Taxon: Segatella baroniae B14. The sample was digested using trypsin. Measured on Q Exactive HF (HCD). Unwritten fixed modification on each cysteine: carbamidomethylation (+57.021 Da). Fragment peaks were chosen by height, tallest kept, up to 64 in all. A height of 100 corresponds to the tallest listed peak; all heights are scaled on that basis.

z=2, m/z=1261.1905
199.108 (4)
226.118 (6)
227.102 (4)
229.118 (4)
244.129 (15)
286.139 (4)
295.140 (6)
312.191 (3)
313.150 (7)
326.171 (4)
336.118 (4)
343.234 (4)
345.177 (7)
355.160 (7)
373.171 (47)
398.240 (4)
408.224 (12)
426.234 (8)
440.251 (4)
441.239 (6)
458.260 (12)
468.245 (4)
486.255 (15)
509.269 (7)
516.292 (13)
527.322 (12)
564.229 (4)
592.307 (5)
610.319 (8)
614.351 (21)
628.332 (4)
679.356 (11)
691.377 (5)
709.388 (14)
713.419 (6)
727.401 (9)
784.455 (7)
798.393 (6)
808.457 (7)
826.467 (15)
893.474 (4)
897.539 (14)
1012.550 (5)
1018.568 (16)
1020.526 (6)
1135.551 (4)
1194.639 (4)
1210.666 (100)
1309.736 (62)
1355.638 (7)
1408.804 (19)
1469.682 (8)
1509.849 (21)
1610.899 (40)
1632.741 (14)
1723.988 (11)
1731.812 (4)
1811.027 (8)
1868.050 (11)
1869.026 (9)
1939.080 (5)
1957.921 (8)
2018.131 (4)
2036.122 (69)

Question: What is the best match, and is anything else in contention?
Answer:
* SGVEIPAGSITTVVPTDLAVSPSPVK (confidence 99%)

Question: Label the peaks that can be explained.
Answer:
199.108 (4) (int. PT)
226.118 (6) (b3-H2O)
227.102 (4) (n/a)
229.118 (4) (int. VE)
244.129 (15) (b3)
286.139 (4) (int. GVE)
295.140 (6) (n/a)
312.191 (3) (n/a)
313.150 (7) (int. PAGS)
326.171 (4) (n/a)
336.118 (4) (n/a)
343.234 (4) (y3)
345.177 (7) (a4)
355.160 (7) (b4-H2O)
373.171 (47) (b4)
398.240 (4) (n/a)
408.224 (12) (n/a)
426.234 (8) (int. PAGSI)
440.251 (4) (n/a)
441.239 (6) (n/a)
458.260 (12) (a5)
468.245 (4) (b5-H2O)
486.255 (15) (b5)
509.269 (7) (n/a)
516.292 (13) (n/a)
527.322 (12) (y5)
564.229 (4) (n/a)
592.307 (5) (n/a)
610.319 (8) (n/a)
614.351 (21) (y6)
628.332 (4) (n/a)
679.356 (11) (n/a)
691.377 (5) (n/a)
709.388 (14) (n/a)
713.419 (6) (y7)
727.401 (9) (n/a)
784.455 (7) (y8)
798.393 (6) (b9)
808.457 (7) (n/a)
826.467 (15) (n/a)
893.474 (4) (b10-H2O)
897.539 (14) (y9)
1012.550 (5) (n/a)
1018.568 (16) (y21^2)
1020.526 (6) (n/a)
1135.551 (4) (n/a)
1194.639 (4) (b13-H2O)
1210.666 (100) (y12)
1309.736 (62) (y13)
1355.638 (7) (n/a)
1408.804 (19) (y14)
1469.682 (8) (n/a)
1509.849 (21) (y15)
1610.899 (40) (y16)
1632.741 (14) (n/a)
1723.988 (11) (y17)
1731.812 (4) (n/a)
1811.027 (8) (y18)
1868.050 (11) (y19)
1869.026 (9) (n/a)
1939.080 (5) (y20)
1957.921 (8) (n/a)
2018.131 (4) (y21-H2O)
2036.122 (69) (y21)

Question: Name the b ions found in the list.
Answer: b3, b4, b5 and b9.

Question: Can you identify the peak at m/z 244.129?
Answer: m/z 244.129 is labelled b3, which refers to the first 3 residues (SGV), charge 1+.

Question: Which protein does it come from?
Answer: Putative polygalacturonase (PBR_0366, D8DY17), residues 284 to 309.